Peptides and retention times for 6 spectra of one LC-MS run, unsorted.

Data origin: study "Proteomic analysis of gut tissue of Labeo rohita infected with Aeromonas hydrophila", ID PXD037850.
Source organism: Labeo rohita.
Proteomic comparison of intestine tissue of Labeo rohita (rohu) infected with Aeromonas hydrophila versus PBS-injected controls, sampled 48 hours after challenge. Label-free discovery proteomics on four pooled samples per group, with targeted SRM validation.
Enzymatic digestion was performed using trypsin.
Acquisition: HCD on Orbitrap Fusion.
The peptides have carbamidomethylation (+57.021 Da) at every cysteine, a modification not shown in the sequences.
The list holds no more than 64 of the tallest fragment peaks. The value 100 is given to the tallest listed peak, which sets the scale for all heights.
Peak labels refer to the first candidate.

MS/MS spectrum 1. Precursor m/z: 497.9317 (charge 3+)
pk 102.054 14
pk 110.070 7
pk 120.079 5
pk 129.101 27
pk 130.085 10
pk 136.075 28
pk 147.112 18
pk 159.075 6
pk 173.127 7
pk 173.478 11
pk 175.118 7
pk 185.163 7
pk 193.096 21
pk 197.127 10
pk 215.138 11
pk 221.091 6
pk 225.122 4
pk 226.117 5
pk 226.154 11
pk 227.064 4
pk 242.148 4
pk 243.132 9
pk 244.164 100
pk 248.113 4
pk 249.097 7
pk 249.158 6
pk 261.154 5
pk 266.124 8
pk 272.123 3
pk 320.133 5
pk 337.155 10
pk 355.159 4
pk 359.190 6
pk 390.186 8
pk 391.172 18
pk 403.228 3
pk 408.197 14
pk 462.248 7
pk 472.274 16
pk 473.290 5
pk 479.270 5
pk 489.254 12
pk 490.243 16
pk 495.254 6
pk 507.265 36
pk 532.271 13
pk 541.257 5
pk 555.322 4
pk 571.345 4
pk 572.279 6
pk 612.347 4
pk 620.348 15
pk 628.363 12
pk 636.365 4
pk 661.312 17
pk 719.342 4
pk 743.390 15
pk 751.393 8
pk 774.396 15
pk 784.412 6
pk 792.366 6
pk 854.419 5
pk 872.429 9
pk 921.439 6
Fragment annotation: immonium E 102.054, immonium H 110.070, y1-H2O 129.101, y1-NH3 130.085, y1 147.112, LE-CO internal 215.138, LE-H2O internal 225.122, y2-H2O 226.154, AAV internal 242.148, LE internal 243.132, y2 244.164, b2-H2O 248.113, b2-NH3 249.097, b2 266.124, DGV internal 272.123, b3-NH3 320.133, y3 359.190, b4-H2O 390.186, b4-NH3 391.172, b4 408.197, y4 472.274, a5 479.270, b5-H2O 489.254, b5-NH3 490.243, b5 507.265, y5 571.345, b6 620.348, y6 628.363, y7 743.390, y8-H2O 854.419, y8 872.429, b9 921.439
Likeliest peptide: QHAAVLEDGVLDPK
Probability: 99%
Recorded at 47.2 min

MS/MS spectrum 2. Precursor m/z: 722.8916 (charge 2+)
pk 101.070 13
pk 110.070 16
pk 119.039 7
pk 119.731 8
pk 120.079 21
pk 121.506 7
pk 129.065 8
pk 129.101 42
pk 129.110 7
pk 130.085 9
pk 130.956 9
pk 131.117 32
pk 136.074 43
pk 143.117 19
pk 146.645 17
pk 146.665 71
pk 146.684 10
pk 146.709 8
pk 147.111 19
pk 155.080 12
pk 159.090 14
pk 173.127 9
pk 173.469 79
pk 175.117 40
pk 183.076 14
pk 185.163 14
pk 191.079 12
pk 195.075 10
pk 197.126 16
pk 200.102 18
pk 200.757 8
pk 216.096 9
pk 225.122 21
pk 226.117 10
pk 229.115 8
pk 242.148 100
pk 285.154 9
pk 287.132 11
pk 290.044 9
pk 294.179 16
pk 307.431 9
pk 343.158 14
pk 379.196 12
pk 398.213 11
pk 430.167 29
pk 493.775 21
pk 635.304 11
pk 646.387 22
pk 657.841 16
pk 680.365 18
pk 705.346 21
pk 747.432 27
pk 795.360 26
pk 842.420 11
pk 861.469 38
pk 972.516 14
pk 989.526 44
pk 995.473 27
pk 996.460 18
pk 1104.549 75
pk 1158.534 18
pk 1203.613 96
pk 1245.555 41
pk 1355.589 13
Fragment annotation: immonium Q 101.070, y1 175.117, b2-NH3 225.122, b2 242.148, QVD internal 343.158, y6 646.387, y7 747.432, y8 861.469, y9 989.526, y10 1104.549, y11 1203.613
Likeliest peptide: LQVDQNTGSLTIR
Probability: 99%
Recorded at 54.2 min

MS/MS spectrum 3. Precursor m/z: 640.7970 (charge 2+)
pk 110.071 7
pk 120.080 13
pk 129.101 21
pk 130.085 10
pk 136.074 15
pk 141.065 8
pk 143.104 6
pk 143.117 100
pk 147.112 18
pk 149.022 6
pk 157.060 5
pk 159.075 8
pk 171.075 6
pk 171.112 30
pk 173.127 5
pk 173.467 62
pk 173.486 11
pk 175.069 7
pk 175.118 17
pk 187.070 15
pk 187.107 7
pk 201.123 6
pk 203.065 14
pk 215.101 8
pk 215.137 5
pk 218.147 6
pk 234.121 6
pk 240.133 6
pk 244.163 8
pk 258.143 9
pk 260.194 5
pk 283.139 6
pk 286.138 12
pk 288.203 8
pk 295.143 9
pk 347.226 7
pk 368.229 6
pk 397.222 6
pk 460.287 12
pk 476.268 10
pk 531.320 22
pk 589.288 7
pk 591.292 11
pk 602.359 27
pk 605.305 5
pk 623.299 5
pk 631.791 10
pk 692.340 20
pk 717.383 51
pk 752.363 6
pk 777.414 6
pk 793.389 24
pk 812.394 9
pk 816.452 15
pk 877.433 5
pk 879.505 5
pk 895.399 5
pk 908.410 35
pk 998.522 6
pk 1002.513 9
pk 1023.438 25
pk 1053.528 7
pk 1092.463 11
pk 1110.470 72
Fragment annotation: y1-H2O 129.101, y1-NH3 130.085, a2 143.117, y1 147.112, b2 171.112, LS-CO internal 173.127, SD-CO internal 175.069, LS internal 201.123, SD internal 203.065, b3-H2O 240.133, b3 258.143, y2 260.194, y3 347.226, y4 476.268, y5 591.292, precursor-H2O²⁺ 631.791, y6 692.340, y7 793.389, y8 908.410, y9 1023.438, y10-H2O 1092.463, y10 1110.470
Likeliest peptide: GLSDDTTDESLK
Probability: 99%
Recorded at 39.7 min

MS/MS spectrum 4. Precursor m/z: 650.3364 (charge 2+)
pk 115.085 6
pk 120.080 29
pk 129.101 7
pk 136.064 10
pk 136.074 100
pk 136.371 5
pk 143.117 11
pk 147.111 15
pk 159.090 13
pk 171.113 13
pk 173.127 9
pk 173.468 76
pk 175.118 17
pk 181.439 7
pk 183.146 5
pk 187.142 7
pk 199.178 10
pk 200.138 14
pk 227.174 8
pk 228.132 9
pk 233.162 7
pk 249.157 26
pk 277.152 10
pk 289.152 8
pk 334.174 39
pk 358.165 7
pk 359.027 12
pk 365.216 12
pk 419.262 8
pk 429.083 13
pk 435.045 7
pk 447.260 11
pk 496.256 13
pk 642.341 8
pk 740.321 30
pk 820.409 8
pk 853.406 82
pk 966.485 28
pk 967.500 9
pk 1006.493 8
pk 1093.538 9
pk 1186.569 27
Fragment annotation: immonium F 120.080, y1-H2O 129.101, immonium Y 136.074, a2 143.117, y1 147.111, b2 171.113, II-CO internal 199.178, y2-H2O 200.138, II internal 227.174, YI-CO internal 249.157, YI internal 277.152, b3 334.174, y3 365.216, a4 419.262, b4 447.260, y4 496.256, y6 740.321, y7 853.406, y8 966.485, y10 1186.569
Likeliest peptide: IGYIIEDMFAK
Probability: 99%
Recorded at 85.9 min

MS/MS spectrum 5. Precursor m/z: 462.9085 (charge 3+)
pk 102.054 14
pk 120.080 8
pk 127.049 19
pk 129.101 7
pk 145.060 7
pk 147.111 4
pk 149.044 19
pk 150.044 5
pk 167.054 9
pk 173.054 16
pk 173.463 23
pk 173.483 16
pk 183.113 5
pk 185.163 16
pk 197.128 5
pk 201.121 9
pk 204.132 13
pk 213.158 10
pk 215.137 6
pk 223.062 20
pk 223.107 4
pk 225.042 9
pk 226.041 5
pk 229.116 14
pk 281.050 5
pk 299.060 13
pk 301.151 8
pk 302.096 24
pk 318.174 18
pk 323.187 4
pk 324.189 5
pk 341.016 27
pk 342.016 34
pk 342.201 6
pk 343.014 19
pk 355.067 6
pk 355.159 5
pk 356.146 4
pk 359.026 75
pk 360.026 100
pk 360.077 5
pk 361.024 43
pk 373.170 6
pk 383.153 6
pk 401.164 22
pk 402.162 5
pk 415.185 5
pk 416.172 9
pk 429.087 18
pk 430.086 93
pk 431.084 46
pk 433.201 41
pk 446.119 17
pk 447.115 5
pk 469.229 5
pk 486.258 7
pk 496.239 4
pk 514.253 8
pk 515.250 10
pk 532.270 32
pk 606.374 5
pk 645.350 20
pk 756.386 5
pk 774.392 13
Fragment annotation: immonium E 102.054, y1-H2O 129.101, a2 145.060, y1 147.111, b2 173.054, y2 204.132, y3-NH3 301.151, b3 302.096, y3 318.174, EVL-H2O internal 324.189, EVL internal 342.201, a4 373.170, b4-H2O 383.153, b4 401.164, y4-H2O 415.185, y4-NH3 416.172, y4 433.201, b5-H2O 496.239, b5 514.253, y5 532.270, y6 645.350, y7-H2O 756.386, y7 774.392
Likeliest peptide: GDEVLVELVDNGK
Probability: 99%
Recorded at 75.7 min

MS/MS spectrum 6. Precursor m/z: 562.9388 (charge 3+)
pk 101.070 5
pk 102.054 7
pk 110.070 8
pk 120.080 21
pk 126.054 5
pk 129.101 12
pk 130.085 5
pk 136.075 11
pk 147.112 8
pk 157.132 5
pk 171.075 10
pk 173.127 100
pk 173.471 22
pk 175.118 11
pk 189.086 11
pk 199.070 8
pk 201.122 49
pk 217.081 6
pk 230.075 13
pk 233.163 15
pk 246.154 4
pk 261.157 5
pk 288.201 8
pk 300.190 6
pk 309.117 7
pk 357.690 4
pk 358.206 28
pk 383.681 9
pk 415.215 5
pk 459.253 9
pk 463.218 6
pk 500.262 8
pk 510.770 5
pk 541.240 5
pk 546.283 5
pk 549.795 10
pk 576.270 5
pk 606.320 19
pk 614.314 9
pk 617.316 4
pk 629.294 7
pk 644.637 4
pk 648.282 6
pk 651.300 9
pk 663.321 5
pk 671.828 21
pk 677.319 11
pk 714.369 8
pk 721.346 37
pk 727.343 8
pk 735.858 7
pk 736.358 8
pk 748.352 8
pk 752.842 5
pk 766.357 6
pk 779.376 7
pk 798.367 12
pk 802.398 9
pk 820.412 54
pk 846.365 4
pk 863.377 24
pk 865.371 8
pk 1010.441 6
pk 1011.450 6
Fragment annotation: immonium Q 101.070, a1 102.054, y1 175.118, a2 189.086, b2-H2O 199.070, b2 217.081, y2 288.201, y6²⁺ 357.690, y8²⁺ 500.262, y4 546.283, y9²⁺ 549.795, y10²⁺ 614.314, y5 617.316, y11-NH3²⁺ 663.321, y11²⁺ 671.828, y6 714.369, y12-NH3²⁺ 727.343, y12²⁺ 735.858, y12²⁺ iso1 736.358, y13²⁺ 779.376
Likeliest peptide: ESQDEVREPAEELR
Probability: 99%
Recorded at 37.9 min